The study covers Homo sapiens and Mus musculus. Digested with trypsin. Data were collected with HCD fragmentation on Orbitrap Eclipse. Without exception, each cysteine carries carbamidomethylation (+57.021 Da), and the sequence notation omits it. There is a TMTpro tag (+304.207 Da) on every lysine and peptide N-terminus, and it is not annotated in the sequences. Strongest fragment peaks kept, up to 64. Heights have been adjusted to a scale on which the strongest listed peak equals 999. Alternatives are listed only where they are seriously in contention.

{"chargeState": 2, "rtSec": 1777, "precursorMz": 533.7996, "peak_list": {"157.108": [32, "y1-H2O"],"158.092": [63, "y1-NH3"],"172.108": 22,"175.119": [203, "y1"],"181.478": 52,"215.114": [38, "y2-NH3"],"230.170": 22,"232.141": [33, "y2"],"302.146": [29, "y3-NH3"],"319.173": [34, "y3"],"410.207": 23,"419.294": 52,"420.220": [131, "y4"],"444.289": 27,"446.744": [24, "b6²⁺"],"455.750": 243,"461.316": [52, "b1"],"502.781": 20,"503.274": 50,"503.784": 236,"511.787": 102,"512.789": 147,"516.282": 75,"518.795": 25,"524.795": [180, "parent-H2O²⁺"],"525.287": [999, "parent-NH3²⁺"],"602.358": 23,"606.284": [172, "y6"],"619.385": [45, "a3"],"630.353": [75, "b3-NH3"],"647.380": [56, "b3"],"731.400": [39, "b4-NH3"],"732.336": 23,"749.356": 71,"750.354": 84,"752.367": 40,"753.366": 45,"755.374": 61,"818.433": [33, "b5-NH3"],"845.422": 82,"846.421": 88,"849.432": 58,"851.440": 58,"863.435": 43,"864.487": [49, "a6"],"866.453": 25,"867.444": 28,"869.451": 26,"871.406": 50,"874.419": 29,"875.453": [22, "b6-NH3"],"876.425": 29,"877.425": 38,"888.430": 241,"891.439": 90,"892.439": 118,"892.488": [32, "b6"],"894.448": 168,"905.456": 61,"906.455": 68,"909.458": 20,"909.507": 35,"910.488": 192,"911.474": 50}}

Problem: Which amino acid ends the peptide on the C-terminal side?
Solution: R, that is, arginine.

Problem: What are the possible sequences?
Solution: RGETSGR
Reliability: 99%
Lower-ranked matches: none in contention

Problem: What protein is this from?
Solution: Adenylate kinase isoenzyme 1 (AK1, P00568, Homo sapiens), residues 132 to 138 (other genes whose proteins hold it: 1).